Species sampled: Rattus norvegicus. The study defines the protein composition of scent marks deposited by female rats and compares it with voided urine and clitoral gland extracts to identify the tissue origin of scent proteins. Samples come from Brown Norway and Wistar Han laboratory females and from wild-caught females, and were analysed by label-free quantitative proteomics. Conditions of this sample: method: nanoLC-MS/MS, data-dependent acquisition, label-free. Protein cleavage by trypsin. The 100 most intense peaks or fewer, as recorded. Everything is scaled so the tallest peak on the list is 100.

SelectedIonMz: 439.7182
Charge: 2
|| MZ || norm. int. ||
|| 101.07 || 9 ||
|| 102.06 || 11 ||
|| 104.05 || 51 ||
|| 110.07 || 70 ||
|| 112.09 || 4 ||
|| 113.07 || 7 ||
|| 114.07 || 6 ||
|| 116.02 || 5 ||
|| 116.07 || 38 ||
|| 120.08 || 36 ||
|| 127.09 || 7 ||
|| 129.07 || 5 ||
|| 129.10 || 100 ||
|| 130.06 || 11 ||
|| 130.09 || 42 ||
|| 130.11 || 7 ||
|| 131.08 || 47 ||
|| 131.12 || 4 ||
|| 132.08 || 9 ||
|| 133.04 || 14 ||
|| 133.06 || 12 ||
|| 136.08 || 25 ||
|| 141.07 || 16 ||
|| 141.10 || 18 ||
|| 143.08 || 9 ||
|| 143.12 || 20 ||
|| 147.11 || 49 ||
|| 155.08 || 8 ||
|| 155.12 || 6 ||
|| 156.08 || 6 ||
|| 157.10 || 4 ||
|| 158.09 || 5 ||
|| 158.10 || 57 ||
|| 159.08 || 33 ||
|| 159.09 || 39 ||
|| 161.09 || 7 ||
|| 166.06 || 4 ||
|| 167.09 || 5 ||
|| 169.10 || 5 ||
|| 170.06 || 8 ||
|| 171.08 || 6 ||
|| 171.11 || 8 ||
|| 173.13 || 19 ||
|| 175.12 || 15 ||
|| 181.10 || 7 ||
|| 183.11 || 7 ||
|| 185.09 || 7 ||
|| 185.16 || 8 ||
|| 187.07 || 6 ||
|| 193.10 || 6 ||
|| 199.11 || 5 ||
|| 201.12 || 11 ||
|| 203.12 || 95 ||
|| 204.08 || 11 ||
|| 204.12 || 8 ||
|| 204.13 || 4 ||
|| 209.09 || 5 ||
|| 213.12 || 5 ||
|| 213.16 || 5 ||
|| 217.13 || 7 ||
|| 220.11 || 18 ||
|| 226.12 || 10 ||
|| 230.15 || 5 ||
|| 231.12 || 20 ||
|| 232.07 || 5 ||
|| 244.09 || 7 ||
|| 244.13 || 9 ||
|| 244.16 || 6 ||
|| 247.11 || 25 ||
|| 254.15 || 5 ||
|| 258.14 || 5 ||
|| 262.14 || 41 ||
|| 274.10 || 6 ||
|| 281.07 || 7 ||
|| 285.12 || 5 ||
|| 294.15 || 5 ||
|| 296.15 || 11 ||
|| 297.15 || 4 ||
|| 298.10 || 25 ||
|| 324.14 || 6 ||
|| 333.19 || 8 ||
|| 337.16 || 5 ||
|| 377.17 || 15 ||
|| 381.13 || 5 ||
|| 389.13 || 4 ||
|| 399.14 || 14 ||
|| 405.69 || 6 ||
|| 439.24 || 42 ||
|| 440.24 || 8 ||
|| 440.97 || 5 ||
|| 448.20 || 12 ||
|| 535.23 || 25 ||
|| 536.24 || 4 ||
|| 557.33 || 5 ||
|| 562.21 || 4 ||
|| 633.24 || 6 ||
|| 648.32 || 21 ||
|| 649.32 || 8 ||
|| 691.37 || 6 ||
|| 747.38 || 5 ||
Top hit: MVLSADDK
Match confidence: 99%
Elemental formula: C36H63N9O14S; Theoretical neutral mass: 877.4215 Da; Precursor error: +0.4 ppm; Share of listed intensity explained: 35%; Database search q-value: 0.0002; Precursor neutral mass: 877.422 Da; Order taken from the database: none
Fragment matches:
- 129.10: y1-H2O
- 203.12: a2
- 104.05: imm M
- 147.11: y1
- 130.09: y1-NH3
- 262.14: y2
- 535.23: y5
- 648.32: y6
- 231.12: b2
- 377.17: y3
- 448.20: y4
- 244.13: y2-H2O
- 649.32: y6 13C
- 204.12: a2 13C
- 130.11: y1-H2O 13C
- 274.10: SAD internal
- 747.38: y7
- 389.13: SADD internal
- 536.24: y5 13C